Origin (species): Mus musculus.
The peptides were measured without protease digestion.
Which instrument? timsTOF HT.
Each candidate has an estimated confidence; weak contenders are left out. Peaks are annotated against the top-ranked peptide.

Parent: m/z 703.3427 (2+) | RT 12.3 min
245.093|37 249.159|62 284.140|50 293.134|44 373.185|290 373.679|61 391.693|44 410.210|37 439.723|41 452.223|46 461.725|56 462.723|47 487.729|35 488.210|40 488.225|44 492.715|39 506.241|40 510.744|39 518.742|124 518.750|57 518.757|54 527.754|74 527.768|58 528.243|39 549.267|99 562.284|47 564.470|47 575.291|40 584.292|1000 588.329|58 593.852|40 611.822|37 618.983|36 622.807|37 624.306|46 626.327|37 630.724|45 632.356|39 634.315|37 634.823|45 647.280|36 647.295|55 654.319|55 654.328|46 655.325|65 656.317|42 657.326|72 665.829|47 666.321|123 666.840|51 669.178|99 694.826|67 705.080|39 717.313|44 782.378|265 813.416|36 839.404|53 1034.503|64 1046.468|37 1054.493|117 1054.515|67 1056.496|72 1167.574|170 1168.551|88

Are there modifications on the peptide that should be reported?
No, nothing to report.

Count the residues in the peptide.
13 residues long.

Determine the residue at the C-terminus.
Residue: glycine (G).

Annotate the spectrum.
624.306 y6; 373.185 b3 +RDT; 654.319 b6 +PPS; 782.378 b7 +Q; 391.693 b7^2; 839.404 b8 +G; 1054.493 b10 +TN; 527.754 b10^2; 1167.574 b11 +L; 584.292 b11^2; 665.829 b12^2 +Y; 549.267 y5-18; 452.223 b4-18; 461.725 b9-18^2; 518.742 b10-18^2; 575.291 b11-18^2; 626.327 a6; 694.826 prec-17^2

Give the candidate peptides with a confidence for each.
RDTPPSQGTNLYG, near certain, 99%

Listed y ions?
y6.

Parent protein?
Lysosomal alpha-glucosidase (Gaa, P70699), residues 281 to 293.